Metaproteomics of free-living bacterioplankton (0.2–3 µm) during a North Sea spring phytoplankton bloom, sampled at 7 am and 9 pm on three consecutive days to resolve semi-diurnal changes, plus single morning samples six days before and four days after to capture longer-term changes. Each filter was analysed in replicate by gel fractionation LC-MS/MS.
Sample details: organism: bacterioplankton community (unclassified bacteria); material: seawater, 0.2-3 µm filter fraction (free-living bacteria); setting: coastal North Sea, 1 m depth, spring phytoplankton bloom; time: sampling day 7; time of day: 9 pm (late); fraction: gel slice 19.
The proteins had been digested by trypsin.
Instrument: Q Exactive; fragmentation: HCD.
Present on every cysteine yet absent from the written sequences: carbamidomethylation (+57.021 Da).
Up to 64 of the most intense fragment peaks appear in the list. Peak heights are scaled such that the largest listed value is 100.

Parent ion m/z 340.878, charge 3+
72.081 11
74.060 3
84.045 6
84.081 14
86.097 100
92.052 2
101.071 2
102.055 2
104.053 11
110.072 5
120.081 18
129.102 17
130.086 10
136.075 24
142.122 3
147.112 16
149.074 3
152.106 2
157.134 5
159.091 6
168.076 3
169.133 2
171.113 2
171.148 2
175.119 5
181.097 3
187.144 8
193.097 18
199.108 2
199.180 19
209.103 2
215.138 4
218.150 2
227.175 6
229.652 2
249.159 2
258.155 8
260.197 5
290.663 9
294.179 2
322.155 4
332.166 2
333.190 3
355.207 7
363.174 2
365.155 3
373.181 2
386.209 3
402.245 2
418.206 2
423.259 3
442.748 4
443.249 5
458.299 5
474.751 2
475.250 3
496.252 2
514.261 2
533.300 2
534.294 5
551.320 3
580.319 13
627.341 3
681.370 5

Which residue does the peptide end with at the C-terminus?
Lysine (K)

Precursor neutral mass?
1019.612 Da, found by subtracting 1.00728 from the m/z and multiplying the difference by 3.

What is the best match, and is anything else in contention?
1) IILTPQHAK, 98%

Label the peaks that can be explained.
ion	m/z
y1(2+)	74.060
Imm-Q-17	84.045
Imm-K-17	84.081
Imm-L/I	86.097
Imm-Q	101.071
Imm-H	110.072
y1-18	129.102
y1-17	130.086
y1	147.112
internal TP-28	171.113
internal TP-18	181.097
internal LT-28	187.144
internal TP	199.108
a2	199.180
internal HA	209.103
internal LT	215.138
y2	218.150
b2	227.175
y5(2+)	290.663
y3	355.207
internal PQH	363.174
b7(2+)	402.245
y5	580.319
y6	681.370